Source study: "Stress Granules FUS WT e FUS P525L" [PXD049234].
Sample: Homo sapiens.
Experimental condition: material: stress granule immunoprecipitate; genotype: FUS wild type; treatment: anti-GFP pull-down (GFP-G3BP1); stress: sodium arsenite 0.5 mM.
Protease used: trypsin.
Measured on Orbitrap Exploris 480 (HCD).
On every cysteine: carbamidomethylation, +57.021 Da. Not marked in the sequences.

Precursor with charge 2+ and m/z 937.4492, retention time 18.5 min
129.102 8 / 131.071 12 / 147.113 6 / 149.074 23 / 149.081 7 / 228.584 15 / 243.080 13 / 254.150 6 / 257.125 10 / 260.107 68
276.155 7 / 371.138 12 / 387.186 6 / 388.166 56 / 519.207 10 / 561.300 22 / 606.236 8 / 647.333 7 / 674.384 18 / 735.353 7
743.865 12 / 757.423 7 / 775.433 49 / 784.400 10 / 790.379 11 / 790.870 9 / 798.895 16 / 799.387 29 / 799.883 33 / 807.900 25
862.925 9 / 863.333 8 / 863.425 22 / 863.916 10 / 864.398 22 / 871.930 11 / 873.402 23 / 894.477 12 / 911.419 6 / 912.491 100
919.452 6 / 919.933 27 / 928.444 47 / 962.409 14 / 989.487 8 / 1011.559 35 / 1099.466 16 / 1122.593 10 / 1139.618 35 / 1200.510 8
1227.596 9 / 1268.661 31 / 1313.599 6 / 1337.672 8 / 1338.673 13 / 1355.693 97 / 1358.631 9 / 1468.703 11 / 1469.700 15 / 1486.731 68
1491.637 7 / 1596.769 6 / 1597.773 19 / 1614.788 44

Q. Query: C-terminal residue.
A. Lysine (K).

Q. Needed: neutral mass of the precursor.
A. The neutral mass is 1872.884 Da, from (m/z − 1.00728) × 2.

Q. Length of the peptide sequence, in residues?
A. Peptide length = 15 residues.

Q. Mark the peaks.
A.
y1-H2O 129.102
y1 147.113
b2-NH3 243.080
internal QQ 257.125
b2 260.107
y2 276.155
b3-NH3 371.138
y3-H2O 387.186
b3 388.166
b4 519.207
y4 561.300
b5 606.236
y5 674.384
b12++ 735.353
y12++ 743.865
y6-H2O 757.423
y6 775.433
b13-H2O++ 790.870
y13-H2O++ 798.895
y13-NH3++ 799.387
y13-NH3++ 13C 799.883
y13++ 807.900
y14-H2O++ 862.925
b7 863.333
b14++ 864.398
y14++ 871.930
y7-H2O 894.477
y7 912.491
parent-H2O++ 928.444
b8 962.409
y8 1011.559
b9 1099.466
y9-NH3 1122.593
y9 1139.618
b10 1200.510
y10 1268.661
b11 1313.599
y11-H2O 1337.672
y11-NH3 1338.673
y11 1355.693
b12 1469.700
y12 1486.731
y13-H2O 1596.769
y13-NH3 1597.773
y13 1614.788

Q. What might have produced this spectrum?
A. MQQMSEQVHTLREEK
Confidence: firm

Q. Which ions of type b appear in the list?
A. b2, b3, b4, b5, b7, b8, b9, b10, b11, b12 and b14.

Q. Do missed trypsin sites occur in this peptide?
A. Total missed: 1 (after R12).